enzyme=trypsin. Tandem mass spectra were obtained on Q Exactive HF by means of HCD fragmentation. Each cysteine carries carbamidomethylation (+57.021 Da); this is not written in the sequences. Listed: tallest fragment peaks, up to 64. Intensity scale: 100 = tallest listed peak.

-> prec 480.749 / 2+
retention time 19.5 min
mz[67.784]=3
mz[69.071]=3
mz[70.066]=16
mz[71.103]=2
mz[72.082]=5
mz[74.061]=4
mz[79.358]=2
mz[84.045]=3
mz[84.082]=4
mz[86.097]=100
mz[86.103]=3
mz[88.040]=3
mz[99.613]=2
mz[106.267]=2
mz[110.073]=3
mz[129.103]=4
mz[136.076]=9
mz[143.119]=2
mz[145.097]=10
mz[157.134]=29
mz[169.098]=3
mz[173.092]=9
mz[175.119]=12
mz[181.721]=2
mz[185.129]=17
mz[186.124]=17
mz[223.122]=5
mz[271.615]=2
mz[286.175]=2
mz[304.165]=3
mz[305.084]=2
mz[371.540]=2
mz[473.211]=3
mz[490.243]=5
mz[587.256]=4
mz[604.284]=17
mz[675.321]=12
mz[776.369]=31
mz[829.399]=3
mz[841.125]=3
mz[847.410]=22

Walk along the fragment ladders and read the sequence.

Precursor neutral mass is 959.483 Da (m/z 480.749, charge state 2+).

The y series is read from the C-terminus and starts from water plus a proton (19.018):
y1 175.119: +156.101 = R
y2 304.165: +129.046 = E
y3 490.243: +186.078 = W
y4 604.284: +114.041 = N
y5 675.321: +71.037 = A
y6 776.369: +101.048 = T
y7 847.410: +71.041 = A
From the last y ion to the whole peptide (MH+): 113.08 = L/I

From the N-terminus, the b series, with one proton (1.007) as its origin:
b2 185.129: +184.122 = a gap that may be A + L/I (this step gives no order)
b3 286.175: +101.046 = T

The peptide matched here is IATANWER; its mass is calculated as 959.482 Da. The steps do not tell L from I, so the letters chosen there are not shown by the ladders.

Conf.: high
Interpreted peaks: 74.061 = imm(T) | 84.045 = imm(E-H2O) | 86.097 = imm(L/I) | 145.097 = internal AT-CO | 157.134 = a2 | 173.092 = internal AT | 175.119 = y1 | 185.129 = b2 | 286.175 = b3 | 304.165 = y2 | 473.211 = y3-NH3 | 490.243 = y3 | 587.256 = y4-NH3 | 604.284 = y4 | 675.321 = y5 | 776.369 = y6 | 829.399 = y7-H2O | 847.410 = y7